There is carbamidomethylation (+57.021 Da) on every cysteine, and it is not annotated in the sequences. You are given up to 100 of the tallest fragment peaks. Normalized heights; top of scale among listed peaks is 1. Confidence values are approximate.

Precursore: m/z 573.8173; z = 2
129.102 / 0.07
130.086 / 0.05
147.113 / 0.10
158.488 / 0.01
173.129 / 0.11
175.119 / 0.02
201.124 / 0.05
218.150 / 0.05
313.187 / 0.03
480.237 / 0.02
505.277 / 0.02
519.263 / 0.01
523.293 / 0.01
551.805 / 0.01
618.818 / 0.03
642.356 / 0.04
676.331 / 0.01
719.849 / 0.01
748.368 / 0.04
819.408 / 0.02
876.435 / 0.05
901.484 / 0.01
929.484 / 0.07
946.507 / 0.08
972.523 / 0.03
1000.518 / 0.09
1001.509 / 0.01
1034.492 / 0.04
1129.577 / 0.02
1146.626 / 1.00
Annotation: 147.113 = y_1; 218.150 = y_2; 505.277 = y_4; 946.507 = y_8; 523.293 = y_9 2+; 201.124 = b_2; 642.356 = b_6; 929.484 = b_8; 1000.518 = b_9; 129.102 = y_1-H2O; 130.086 = y_1-NH3; 173.129 = a_2; 901.484 = a_8; 972.523 = a_9; 1146.626 = prec
Shortlist: {"TVGLRDTWAK": "secure"}
PTMs: none
Share of listed intensity explained: 84%
Bond coverage: 5 of 9
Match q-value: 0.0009
Protein: Glutamine--tRNA ligase (glnS, Q8X9H8)
Species: Escherichia coli
Measured neutral mass: 1145.620 Da
Residues whose order the peaks leave open: G3-D6, T7-W8

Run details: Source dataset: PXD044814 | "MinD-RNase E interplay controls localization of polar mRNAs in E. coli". The specimen is from Escherichia coli. Experimental condition: strain: chi1488 (minicell-producing); material: minicells (cell poles); extract: anti-GFP pull-down of MS2-GFP-bound RNA, on-bead tryptic digest. The proteins had been digested by trypsin. Data were collected on Q Exactive Plus. Note that fragments of known charge are reported as if singly charged.